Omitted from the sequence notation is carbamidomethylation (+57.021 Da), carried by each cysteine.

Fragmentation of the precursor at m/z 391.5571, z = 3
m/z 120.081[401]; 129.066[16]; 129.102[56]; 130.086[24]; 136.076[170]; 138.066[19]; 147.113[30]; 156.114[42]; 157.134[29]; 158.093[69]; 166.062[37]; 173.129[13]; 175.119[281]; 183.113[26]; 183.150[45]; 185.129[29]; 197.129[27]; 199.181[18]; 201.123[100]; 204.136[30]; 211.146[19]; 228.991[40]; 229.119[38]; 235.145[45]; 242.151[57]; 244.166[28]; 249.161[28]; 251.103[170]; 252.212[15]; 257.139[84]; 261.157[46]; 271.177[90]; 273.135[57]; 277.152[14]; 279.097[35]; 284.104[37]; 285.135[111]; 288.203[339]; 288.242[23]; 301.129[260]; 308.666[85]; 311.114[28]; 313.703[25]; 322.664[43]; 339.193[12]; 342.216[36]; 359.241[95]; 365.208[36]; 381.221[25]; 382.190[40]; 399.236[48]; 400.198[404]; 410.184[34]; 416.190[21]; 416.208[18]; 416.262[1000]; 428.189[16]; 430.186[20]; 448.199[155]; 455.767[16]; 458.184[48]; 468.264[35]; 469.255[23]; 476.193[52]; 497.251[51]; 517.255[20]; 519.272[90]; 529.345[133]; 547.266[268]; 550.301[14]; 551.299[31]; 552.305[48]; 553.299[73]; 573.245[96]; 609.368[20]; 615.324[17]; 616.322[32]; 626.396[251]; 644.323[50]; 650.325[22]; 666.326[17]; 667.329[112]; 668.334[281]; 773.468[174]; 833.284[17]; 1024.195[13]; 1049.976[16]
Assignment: VYHFPLGALR
Match confidence: 0.99
Other candidates: -
PTMs: none
Precursor error: -0.6 ppm
Backbone bonds with an ion: 8 of 9
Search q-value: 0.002
Peptide ends: one end was not made by the enzyme
Order not fixed by the main ion series: V1-Y2
What each peak is:
416.262,y4
400.198,b3
120.081,immonium F
288.203,y2
175.119,y1
547.266,b4
301.129,YH internal
626.396,y6
773.468,y7
136.076,immonium Y
448.199,YHF internal
529.345,y5
285.135,HF internal
359.241,y3
519.272,a4
271.177,y2-NH3
257.139,HF-CO internal
158.093,y1-NH3
273.135,YH-CO internal
242.151,LGA internal
644.323,b5
399.236,y4-NH3
183.150,PL-CO internal
235.145,a2
322.664,b5^2+
382.190,b3-H2O
342.216,y3-NH3
616.322,a5
157.134,AL-CO internal
185.129,AL internal
313.703,y6^2+
609.368,y6-NH3
211.146,PL internal
455.767,y8^2+
129.066,GA internal

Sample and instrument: The sample: organism: Metallosphaera javensis and Candidatus Micrarchaeota ARM-1; material: whole cells; treatment: co-culture with symbiont ARM-1. Enzyme used for proteolysis: trypsin. MS instrument: Orbitrap Exploris 480 | fragmentation: HCD.